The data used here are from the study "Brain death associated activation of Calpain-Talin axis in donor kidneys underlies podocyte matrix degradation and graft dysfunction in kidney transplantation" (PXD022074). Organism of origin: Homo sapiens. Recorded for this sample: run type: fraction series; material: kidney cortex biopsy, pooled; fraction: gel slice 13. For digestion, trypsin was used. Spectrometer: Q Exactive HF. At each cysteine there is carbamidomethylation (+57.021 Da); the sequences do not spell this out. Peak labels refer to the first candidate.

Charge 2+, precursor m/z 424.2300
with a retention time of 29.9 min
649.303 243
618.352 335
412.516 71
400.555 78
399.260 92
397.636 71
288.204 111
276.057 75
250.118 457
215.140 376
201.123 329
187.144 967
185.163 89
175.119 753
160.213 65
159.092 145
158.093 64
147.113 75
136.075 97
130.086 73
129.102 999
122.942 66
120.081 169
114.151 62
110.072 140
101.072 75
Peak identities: no assignments
Call: unknown
Measured neutral mass: 846.445 Da